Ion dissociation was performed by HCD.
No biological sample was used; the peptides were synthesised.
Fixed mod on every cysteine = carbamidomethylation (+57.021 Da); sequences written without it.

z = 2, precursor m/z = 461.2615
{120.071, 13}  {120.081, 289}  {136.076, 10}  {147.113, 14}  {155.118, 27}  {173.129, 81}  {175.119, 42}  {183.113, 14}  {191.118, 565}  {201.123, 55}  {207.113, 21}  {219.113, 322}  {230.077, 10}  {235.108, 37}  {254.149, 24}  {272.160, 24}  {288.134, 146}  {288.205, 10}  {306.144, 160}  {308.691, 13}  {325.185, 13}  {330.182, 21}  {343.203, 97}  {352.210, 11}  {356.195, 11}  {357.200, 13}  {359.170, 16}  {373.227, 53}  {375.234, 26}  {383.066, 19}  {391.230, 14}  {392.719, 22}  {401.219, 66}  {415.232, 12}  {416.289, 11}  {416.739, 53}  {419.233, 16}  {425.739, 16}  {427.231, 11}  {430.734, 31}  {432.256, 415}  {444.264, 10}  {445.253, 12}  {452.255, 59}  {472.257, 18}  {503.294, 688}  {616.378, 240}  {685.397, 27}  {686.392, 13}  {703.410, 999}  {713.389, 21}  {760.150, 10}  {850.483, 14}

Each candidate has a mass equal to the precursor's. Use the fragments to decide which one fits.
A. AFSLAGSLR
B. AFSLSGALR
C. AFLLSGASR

AFSLAGSLR (A). Matched ions (b and y): 14 for A, 12 for B and 6 for C.

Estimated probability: 0.99
Matched peaks: 175.12 -> y1+, 288.21 -> y2+, 375.23 -> y3+, 432.26 -> y4+, 503.29 -> y5+, 616.38 -> y6+, 308.69 -> y6++, 703.41 -> y7+, 352.21 -> y7++, 850.48 -> y8+, 425.74 -> y8++, 219.11 -> b2+, 306.14 -> b3+, 419.23 -> b4+, 415.23 -> y4-NH3+, 685.40 -> y7-H2O+, 686.39 -> y7-NH3+, 343.20 -> y7-H2O++, 416.74 -> y8-H2O++, 288.13 -> b3-H2O+, 401.22 -> b4-H2O+, 472.26 -> b5-H2O+, 191.12 -> a2+, 452.26 -> p-H2O++, 173.13 -> int. SL-CO, 183.11 -> int. SL-H2O, 201.12 -> int. SL, 207.11 -> int. FS-CO, 235.11 -> int. FS, 254.15 -> int. SLA-H2O, 272.16 -> int. SLA, 120.08 -> immonium F